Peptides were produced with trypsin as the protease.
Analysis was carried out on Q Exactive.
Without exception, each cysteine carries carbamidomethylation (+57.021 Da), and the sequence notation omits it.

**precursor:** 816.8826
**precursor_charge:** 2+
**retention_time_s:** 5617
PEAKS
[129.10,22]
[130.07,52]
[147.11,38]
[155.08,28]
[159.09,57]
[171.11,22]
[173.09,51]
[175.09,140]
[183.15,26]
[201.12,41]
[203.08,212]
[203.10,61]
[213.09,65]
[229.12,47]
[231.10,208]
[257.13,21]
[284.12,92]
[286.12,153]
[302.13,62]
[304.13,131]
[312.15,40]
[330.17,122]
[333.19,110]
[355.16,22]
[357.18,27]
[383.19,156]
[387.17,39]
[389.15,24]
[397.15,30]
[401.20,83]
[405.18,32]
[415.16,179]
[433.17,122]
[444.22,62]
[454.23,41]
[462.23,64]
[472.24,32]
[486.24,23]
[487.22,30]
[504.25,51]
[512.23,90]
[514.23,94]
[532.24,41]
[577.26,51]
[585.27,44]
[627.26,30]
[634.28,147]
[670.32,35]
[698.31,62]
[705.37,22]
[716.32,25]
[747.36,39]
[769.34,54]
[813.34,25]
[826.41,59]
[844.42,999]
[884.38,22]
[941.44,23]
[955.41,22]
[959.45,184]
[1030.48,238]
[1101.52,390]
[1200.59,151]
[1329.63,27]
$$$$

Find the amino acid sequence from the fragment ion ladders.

The precursor ion at m/z 816.8826 carries charge 2+, so its neutral mass is 1631.751 Da.

y-ion series, C-terminus onward, starting at 19.018 (water plus a proton):
y1 147.11: +128.09 = K
y2 333.19: +186.08 = W
y3 462.23: +129.04 = E
y4 577.26: +115.03 = D
y5 634.28: +57.02 = G
y6 747.36: +113.08 = L/I
y7 844.42: +97.06 = P
y8 959.45: +115.03 = D
y9 1030.48: +71.03 = A
y10 1101.52: +71.04 = A
y11 1200.59: +99.07 = V
y12 1329.63: +129.04 = E
Delta mass, final y ion to intact peptide (MH+): 303.13 = possibly M(+15.99) + R

b series, N-terminal residue first, counted from a proton (1.007):
b2 203.08: +202.07 = possibly A + M, or D + S
b3 304.13: +101.05 = T
b4 433.17: +129.04 = E
b5 532.24: +99.07 = V

These steps get as far as [202.07]TEVAADPLGDEWK, leaving the gaps open. L is written for L/I.

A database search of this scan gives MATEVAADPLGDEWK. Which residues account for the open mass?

MA accounts for the 202.07 gap (calc. 202.078).
The peptide's calculated mass is 1631.750 Da.

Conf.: 99%
Labelled peaks:
844.42 y(7)
1101.52 y(10)
1030.48 y(9)
203.08 b(2)
231.10 internal TE
959.45 y(8)
415.16 b(4)-H2O
383.19 internal DPLG
286.12 b(3)-H2O
1200.59 y(11)
634.28 y(5)
175.09 a(2)
304.13 b(3)
330.17 internal TEV
433.17 b(4)
333.19 y(2)
514.23 b(5)-H2O
284.12 internal ADP
512.23 internal PLGDE
401.20 internal ATEV
213.09 internal DP
462.23 y(3)
302.13 internal ATE
698.31 internal PLGDEW
444.22 y(3)-H2O
203.10 internal TE-CO
826.41 y(7)-H2O
159.09 immonium W
577.26 y(4)
504.25 a(5)
173.09 internal AT
229.12 internal EV
585.27 b(6)-H2O
532.24 b(5)
201.12 internal EV-CO
312.15 internal TEV-H2O
747.36 y(6)
147.11 y(1)
405.18 a(4)
155.08 internal AT-H2O
1329.63 y(12)
357.18 internal VAAD
941.44 y(8)-H2O
171.11 internal VA
129.10 y(1)-H2O
355.16 internal AADP